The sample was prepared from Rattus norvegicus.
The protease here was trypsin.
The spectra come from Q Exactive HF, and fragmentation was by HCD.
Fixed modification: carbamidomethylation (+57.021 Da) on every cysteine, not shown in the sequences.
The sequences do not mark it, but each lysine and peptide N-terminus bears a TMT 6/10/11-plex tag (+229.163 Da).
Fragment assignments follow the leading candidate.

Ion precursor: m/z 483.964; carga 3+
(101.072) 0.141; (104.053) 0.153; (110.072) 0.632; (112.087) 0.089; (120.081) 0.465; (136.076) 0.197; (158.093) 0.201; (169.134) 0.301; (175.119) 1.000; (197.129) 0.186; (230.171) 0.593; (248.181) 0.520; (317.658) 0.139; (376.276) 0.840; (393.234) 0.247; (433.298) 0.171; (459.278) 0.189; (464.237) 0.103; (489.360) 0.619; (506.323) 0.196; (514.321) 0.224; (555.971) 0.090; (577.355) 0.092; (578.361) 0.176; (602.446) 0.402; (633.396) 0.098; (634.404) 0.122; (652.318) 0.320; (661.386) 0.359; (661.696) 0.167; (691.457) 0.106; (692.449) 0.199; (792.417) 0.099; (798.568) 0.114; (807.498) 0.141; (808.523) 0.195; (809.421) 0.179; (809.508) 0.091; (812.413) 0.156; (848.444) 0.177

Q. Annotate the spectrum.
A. 376.276 y1, 489.360 y2, 602.446 y3, 798.568 y5, 464.237 b2, 652.318 b4, 848.444 b6, 104.053 imm(M), 230.171 tag ion

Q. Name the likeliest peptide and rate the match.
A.
- SM[+15.9949]STPVILK [confident]

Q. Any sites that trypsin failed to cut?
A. None present.

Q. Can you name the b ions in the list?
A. b2, b4 and b6.